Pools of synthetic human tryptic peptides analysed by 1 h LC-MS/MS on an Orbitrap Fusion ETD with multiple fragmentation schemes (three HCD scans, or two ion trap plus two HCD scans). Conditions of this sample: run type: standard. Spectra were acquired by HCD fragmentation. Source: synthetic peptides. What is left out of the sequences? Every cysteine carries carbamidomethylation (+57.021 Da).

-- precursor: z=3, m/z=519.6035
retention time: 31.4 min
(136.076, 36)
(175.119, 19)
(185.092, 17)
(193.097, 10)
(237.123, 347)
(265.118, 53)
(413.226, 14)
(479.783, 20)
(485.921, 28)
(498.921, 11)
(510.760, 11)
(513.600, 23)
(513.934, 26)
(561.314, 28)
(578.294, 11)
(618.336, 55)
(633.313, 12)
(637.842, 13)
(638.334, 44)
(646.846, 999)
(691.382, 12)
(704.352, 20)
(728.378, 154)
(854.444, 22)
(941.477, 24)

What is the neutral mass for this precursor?
Applying (m/z − 1.00728) × 3 yields 1555.789 Da.

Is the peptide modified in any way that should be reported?
The answer is no.

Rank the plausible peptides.
TYGNYYRLLTHR (confident, 99%)

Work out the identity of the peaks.
136.076 is imm Y, 175.119 is y1, 237.123 is a2, 265.118 is b2, 413.226 is y3, 479.783 is y7++, 485.921 is y11+++, 513.600 is precursor-H2O+++, 513.934 is precursor-H2O+++ M+1, 561.314 is y8++, 618.336 is y9++, 637.842 is y10-H2O++, 638.334 is y10-NH3++, 646.846 is y10++, 728.378 is y11++